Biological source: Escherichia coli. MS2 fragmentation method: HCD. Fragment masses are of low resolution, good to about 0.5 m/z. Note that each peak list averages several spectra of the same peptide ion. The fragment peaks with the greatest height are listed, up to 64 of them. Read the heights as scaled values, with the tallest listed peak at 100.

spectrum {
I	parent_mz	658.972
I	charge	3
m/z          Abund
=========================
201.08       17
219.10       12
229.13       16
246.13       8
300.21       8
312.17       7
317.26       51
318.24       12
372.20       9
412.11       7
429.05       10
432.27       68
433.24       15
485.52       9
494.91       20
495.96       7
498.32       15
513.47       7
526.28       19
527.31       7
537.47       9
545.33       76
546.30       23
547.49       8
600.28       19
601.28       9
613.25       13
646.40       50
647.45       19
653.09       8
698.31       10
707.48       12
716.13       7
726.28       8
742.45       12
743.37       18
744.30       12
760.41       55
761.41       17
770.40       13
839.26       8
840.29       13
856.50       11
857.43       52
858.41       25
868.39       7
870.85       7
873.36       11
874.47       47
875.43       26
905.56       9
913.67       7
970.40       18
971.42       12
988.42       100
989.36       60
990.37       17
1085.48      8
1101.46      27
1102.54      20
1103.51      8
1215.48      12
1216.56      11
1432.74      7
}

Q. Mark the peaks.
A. 201.08 [b2-H2O], 219.10 [b2], 229.13 [y2-NH3], 246.13 [y2], 300.21 [b3-H2O or y3-NH3], 317.26 [y3], 432.27 [y4], 433.24 [y4 M+1], 494.91 [b9²⁺], 498.32 [a5], 526.28 [b5], 545.33 [y5], 546.30 [y5 M+1], 613.25 [b6], 646.40 [y6], 647.45 [y6 M+1], 653.09 [parent-H2O³⁺], 716.13 [b13²⁺], 726.28 [b7-H2O], 742.45 [y7-H2O], 743.37 [y7-NH3], 760.41 [y7], 761.41 [y7 M+1], 856.50 [y8-H2O or b16-H2O²⁺], 857.43 [y8-NH3], 858.41 [y8-NH3 M+1], 873.36 [b8], 874.47 [y8], 875.43 [y8 M+1], 913.67 [y17-H2O²⁺], 970.40 [b9-H2O], 971.42 [b9-H2O M+1], 988.42 [b9], 989.36 [b9 M+1], 1101.46 [b10], 1215.48 [b11], 1216.56 [b11 M+1], 1432.74 [y13-NH3]

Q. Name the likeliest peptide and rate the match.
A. MSVAHSMEDINNTIDAAR
Estimated confidence: high

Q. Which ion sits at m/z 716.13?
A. The peak at m/z 716.13 comes from b13²⁺, that is, the first 13 residues (MSVAHSMEDINNT), charge 2+.

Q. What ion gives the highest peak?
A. mz=988.42; ion=b9; description=the first 9 residues (MSVAHSMED), charge 1+

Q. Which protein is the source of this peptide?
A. Glutamate-1-semialdehyde 2,1-aminomutase (hemL, P23893), residues 403 to 420.

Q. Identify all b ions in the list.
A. b2, b5, b6, b8, b9, b10, b11 and b13.